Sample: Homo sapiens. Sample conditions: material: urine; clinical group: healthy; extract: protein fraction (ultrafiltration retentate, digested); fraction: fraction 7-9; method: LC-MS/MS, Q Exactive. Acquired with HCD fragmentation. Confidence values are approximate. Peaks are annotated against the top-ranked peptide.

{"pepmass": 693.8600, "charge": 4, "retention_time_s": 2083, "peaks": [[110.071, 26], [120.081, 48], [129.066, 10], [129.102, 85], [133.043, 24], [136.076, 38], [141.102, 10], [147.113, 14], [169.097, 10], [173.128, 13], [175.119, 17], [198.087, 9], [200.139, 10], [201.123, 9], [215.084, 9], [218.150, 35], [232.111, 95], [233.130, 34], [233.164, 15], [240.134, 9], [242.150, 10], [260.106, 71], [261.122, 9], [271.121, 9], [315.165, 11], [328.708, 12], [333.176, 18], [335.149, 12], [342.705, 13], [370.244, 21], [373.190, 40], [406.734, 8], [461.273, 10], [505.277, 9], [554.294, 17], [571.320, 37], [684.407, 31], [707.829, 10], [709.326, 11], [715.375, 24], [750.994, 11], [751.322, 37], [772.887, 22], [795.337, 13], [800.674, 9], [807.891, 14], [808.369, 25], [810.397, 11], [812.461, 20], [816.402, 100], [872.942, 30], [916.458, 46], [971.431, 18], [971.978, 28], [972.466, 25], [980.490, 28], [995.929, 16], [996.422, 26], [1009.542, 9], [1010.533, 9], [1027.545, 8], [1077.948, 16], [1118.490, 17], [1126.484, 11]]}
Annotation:
147.113: y1 +K
218.150: y2 +A
333.176: y3 +D
461.273: y4 +K
715.375: y13(2+)
772.887: y14(2+) +D
816.402: y15(2+) +S
872.942: y16(2+) +I
916.458: y17(2+) +S
980.490: y18(2+) +Q
370.244: b3 +KQI
571.320: b5 +SN
684.407: b6 +L
342.705: b6(2+)
812.461: b7 +Q
406.734: b7(2+)
1027.545: b9 +QS
129.102: y1-18
200.139: y2-18
201.123: y2-17
315.165: y3-18
807.891: y15-17(2+)
971.978: y18-17(2+)
240.134: b2-17
120.081: b2-18(2+)
554.294: b5-17
1009.542: b9-18
1010.533: b9-17
505.277: b9-18(2+)
242.150: int QI
Shortlist:
#1 KQISNLQQSISDAEQRGENALKDAK isolated at M+1 (0.90)
Modifications: none | Molecular formula: C114H195N37O43 | Theoretical neutral mass: 2770.4209 Da | Intensity explained: 51% | Cleavages seen: 13 of 24 | Protein match: Keratin, type II cytoskeletal 1 (KRT1, P04264) | Location: 417-441 | Order not shown by the fragments: K1-I3, S4-N5, A13-L21